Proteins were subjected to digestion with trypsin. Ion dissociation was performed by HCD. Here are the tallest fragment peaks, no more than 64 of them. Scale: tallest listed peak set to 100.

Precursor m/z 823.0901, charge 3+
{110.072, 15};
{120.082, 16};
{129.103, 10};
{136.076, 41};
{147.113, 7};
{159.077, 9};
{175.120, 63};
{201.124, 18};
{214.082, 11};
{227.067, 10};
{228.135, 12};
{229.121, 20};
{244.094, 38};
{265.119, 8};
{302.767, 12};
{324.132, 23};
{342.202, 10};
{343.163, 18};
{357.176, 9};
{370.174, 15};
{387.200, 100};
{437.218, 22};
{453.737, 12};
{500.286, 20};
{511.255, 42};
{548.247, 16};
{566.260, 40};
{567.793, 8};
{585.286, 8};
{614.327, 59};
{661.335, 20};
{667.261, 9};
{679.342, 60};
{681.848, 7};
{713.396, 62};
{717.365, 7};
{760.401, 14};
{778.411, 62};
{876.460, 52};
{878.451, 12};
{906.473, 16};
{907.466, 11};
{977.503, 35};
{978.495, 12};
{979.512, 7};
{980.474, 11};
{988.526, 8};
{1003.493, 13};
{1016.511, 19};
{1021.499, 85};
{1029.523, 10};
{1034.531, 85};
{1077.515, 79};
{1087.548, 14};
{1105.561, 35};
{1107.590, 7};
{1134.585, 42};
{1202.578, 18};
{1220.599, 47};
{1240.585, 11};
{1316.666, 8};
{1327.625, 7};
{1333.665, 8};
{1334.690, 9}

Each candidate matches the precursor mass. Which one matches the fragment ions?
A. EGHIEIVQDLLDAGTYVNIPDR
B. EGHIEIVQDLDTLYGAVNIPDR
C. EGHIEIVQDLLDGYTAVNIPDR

Choose A, EGHIEIVQDLLDAGTYVNIPDR. Matches among the b and y ions: 24 for A, 17 for B and 20 for C.

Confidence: 0.99
Fragment annotation: 110.072 [imm. H]; 136.076 [imm. Y]; 159.077 [a2]; 175.120 [y1]; 201.124 [int(DL-CO)]; 228.135 [int(VQ)]; 229.121 [int(DL)]; 244.094 [int(QD)]; 265.119 [int(TY)]; 324.132 [b3]; 342.202 [int(EIV)]; 343.163 [int(VQD)]; 357.176 [int(QDL)]; 370.174 [y3-NH3]; 387.200 [y3]; 437.218 [b4]; 453.737 [b8^2]; 500.286 [y4]; 511.255 [b9^2]; 548.247 [b5-H2O]; 566.260 [b5]; 567.793 [b10^2]; 614.327 [y5]; 661.335 [b6-H2O]; 679.342 [b6]; 681.848 [b12^2]; 713.396 [y6]; 717.365 [b13^2]; 760.401 [b7-H2O]; 778.411 [b7]; 876.460 [y7]; 906.473 [b8]; 977.503 [y8]; 1003.493 [b9-H2O]; 1016.511 [y9-H2O]; 1021.499 [b9]; 1034.531 [y9]; 1087.548 [y10-H2O]; 1105.561 [y10]; 1134.585 [b10]; 1202.578 [y11-H2O]; 1220.599 [y11]; 1316.666 [y12-NH3]; 1333.665 [y12]